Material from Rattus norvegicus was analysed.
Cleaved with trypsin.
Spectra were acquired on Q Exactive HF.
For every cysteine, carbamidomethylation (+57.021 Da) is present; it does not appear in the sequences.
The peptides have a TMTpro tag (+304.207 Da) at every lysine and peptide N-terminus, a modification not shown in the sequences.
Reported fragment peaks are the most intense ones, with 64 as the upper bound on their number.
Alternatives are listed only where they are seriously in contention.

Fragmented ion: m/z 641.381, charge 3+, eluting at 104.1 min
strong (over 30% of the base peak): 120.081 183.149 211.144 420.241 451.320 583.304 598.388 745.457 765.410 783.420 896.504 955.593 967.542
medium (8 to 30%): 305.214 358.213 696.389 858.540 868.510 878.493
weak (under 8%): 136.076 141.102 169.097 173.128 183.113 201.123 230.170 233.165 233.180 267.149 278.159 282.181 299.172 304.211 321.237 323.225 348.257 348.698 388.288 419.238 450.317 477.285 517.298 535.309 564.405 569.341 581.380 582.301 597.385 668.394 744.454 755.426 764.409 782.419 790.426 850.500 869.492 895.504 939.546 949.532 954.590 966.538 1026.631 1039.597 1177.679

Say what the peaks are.
451.320 [y1 +K], 598.388 [y2 +F], 745.457 [y3 +F], 858.540 [y4 +L], 955.593 [y5 +P], 1026.631 [y6 +A], 420.241 [b1 +N[Deamidated]], 583.304 [b2 +Y], 696.389 [b3 +L], 783.420 [b4 +S], 896.504 [b5 +L], 967.542 [b6 +A], 1177.679 [b8 +PL], 765.410 [b4-H2O], 878.493 [b5-H2O], 949.532 [b6-H2O], 668.394 [a3], 755.426 [a4], 868.510 [a5], 939.546 [a6], 141.102 [internal-AP-CO], 169.097 [internal-AP], 173.128 [internal-LS-CO], 183.113 [internal-LS-H2O], 183.149 [internal-PL-CO], 201.123 [internal-LS], 211.144 [internal-PL], 282.181 [internal-LAP], 358.213 [internal-PLF], 120.081 [F immonium], 136.076 [Y immonium], 305.214 [tag ion]

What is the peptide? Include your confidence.
N[Deamidated]YLSLAPLFFK
Confidence in the match: 0.99

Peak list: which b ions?
b1, b2, b3, b4, b5, b6 and b8.

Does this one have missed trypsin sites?
No missed sites.

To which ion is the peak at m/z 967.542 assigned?
m/z: 967.542 | Ion: b6 | Description: the first 6 residues (NYLSLA), charge 1+

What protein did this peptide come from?
AP-3 complex subunit delta-1 (Ap3d1, F7F0K5), residues 217 to 227.